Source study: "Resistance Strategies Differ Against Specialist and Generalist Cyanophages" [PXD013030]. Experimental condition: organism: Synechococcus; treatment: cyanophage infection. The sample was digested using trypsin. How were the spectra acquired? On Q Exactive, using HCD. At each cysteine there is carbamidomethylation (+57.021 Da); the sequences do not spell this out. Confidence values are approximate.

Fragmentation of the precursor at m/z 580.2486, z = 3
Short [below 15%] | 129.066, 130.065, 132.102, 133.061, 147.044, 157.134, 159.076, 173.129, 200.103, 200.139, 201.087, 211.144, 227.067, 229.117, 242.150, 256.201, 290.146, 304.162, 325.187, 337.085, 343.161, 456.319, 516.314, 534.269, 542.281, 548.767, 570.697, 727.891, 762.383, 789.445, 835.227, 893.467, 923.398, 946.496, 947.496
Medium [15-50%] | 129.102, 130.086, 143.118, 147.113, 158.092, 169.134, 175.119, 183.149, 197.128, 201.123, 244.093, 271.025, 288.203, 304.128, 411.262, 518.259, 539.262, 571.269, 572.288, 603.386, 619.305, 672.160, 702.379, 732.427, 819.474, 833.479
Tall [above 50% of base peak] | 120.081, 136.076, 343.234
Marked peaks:
| m/z | ion |
|---|---|
| 147.113 | y1 +K |
| 343.234 | y3 +PV |
| 456.319 | y4 +I |
| 603.386 | y5 +F |
| 732.427 | y6 +E |
| 833.479 | y7 +T |
| 672.160 | b5 |
| 835.227 | b6 +Y |
| 129.102 | y1-H2O |
| 130.086 | y1-NH3 |
| 120.081 | imm(F) |
| 136.076 | imm(Y) |
Best hit: DQNFNYATEFIPVK with an iron(III) ion in place of three protons (+52.911 Da) (unlocalised) - probable, 90%
Observed mass: 1737.724 Da